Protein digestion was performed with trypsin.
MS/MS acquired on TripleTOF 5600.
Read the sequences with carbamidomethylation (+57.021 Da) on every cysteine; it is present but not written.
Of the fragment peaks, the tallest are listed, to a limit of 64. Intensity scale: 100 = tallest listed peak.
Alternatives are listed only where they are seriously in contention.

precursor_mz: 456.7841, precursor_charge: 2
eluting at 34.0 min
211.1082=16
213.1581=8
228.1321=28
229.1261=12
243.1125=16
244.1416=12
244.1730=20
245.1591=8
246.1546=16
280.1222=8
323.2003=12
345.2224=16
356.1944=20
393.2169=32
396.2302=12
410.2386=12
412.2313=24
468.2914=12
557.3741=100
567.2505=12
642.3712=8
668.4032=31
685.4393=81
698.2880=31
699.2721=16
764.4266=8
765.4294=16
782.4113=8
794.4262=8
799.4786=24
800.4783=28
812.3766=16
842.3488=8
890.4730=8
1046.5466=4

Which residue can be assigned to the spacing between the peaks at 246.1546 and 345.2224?
Peak-to-peak difference 99.0678; matches valine (V), residue mass 99.0684.

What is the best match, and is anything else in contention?
LNQVLVAR 99%

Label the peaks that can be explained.
b2-NH3 211.1082
internal-VL 213.1581
b2 228.1321
y2-NH3 229.1261
y2 246.1546
y3 345.2224
b3 356.1944
y5 557.3741
y6-NH3 668.4032
y6 685.4393
y7 799.4786

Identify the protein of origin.
Calpain-1 catalytic subunit (CAPN11, A0A8L0DS26), residues 644 to 651; it is shared, with other genes numbering 17.